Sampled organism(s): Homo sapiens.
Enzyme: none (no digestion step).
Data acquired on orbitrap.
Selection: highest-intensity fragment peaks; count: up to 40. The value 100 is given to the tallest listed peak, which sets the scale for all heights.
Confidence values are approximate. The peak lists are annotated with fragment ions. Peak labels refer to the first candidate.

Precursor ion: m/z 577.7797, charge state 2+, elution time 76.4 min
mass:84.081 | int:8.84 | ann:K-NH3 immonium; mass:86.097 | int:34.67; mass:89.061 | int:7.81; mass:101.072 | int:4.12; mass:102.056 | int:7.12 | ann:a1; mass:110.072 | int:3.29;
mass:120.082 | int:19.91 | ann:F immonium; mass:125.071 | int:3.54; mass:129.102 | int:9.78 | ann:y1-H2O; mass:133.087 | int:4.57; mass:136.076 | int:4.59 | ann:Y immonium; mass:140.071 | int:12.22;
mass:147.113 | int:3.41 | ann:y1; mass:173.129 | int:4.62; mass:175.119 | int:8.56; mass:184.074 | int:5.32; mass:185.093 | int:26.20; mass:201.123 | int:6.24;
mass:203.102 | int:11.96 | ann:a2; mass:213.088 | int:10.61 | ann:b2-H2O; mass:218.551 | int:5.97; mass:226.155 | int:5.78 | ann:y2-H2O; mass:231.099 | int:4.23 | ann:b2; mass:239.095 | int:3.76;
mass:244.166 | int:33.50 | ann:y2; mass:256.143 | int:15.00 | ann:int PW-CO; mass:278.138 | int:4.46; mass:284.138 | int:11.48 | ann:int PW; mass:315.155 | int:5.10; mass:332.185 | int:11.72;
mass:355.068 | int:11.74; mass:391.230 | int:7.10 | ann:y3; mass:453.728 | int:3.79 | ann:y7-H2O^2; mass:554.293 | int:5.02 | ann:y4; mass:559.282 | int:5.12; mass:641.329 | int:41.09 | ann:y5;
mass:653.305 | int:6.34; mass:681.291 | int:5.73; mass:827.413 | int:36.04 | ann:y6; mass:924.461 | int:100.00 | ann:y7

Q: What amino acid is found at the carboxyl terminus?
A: Lysine (K)

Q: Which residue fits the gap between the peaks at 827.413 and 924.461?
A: The gap is 97.048, which matches proline (P), residue mass 97.053.

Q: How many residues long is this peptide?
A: Number of residues: 9.

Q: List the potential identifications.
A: ETPWSYFPK (confidence 99%)

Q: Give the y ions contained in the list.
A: y1, y2, y3, y4, y5, y6 and y7.